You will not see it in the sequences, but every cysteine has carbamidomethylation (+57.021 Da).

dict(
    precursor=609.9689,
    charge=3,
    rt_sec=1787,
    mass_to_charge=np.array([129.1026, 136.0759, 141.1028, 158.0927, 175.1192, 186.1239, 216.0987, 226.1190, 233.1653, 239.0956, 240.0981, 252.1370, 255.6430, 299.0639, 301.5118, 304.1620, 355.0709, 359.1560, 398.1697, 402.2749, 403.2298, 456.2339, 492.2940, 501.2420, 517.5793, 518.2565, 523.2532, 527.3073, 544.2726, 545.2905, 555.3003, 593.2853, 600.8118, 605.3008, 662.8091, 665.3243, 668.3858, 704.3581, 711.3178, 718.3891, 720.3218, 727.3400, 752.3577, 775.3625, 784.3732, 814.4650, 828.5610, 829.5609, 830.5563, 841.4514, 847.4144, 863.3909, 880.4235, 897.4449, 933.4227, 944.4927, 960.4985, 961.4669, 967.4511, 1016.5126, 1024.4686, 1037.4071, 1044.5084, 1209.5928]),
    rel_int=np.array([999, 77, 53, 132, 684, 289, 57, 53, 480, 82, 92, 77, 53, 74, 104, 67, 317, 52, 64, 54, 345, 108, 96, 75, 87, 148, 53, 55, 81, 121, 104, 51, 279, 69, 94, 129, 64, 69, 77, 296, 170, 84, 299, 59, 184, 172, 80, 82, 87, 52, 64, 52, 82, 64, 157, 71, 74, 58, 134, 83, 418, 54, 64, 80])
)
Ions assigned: 158.0927 y1-NH3, 175.1192 y1, 186.1239 b3-H2O²⁺, 216.0987 int. SQ, 233.1653 a2, 304.1620 y2, 359.1560 int. KDD, 403.2298 y3, 518.2565 y4, 523.2532 y14³⁺, 605.3008 y11²⁺, 662.8091 y12²⁺, 665.3243 y5, 711.3178 y13-H2O²⁺, 720.3218 y13²⁺, 752.3577 y6, 775.3625 y14-H2O²⁺, 784.3732 y14²⁺, 863.3909 y7-NH3, 880.4235 y7, 967.4511 y8, 1024.4686 y9, 1209.5928 y11
ID: FLKDDGKGSQSFDVER - 0.99
Mods: none
Share of listed intensity explained: 46%
Bonds covered: 13 of 15
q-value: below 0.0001
Order not shown by the fragments: F1-L2, G6-K7
Likely also present: RGQNVLTQGGDEEALSR (3+), giving 456.2339 b4, 555.3003 b5, 668.3858 b6, 704.3581 y6, 933.4227 y9

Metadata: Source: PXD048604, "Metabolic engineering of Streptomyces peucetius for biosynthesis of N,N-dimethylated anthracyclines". Organism: Streptomyces peucetius subsp. caesius. Protease: trypsin. The mass spectrometer used was Q Exactive HF, with HCD as the fragmentation method.